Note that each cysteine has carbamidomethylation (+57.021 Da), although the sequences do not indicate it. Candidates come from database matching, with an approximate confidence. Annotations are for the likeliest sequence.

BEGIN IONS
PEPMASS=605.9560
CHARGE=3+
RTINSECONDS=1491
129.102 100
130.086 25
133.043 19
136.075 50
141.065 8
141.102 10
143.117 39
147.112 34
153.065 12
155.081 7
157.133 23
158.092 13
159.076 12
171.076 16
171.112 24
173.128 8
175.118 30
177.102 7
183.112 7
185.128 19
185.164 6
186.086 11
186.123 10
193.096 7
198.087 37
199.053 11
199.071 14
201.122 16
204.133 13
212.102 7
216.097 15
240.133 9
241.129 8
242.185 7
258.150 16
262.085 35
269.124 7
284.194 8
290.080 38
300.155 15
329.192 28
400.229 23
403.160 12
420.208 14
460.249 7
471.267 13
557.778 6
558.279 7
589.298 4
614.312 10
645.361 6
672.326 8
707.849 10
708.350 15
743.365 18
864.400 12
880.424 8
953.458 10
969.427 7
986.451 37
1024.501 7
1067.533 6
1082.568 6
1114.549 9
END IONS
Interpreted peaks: 147.112 (y1); 460.249 (y4); 589.298 (y5); 986.451 (y10); 1114.549 (y11); 557.778 (y11²⁺); 614.312 (y12²⁺); 290.080 (b2); 403.160 (b3); 129.102 (y1-H2O); 130.086 (y1-NH3); 969.427 (y10-NH3); 133.043 (a1); 262.085 (a2); 212.102 (int(GGP)); 269.124 (int(GGGP)); 300.155 (int(LAD)); 558.279 (y11²⁺ iso1)
Top candidate: CELADLKGGGPEENAQK
ID confidence: 99%
Modified residues: only the fixed ones | Monoisotopic mass: 1814.8469 Da | Matched intensity: 37% | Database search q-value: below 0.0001 | Protein: anthranilate phosphoribosyltransferase (PTTT1_LOCUS18521, A0A8J9X1S0) | Protein positions: 269-285 | Taxon: Phaeodactylum tricornutum | Neutral mass: 1814.846 Da | Order not shown by the fragments: C1-E2, A4-D5, G8-E12, N14-Q16

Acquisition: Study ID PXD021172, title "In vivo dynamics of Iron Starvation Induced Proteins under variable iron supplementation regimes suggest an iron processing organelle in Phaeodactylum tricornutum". The sample was prepared from Phaeodactylum tricornutum. Conditions of this sample: material: cells. Digest: trypsin. Acquisition was done on Q Exactive Plus.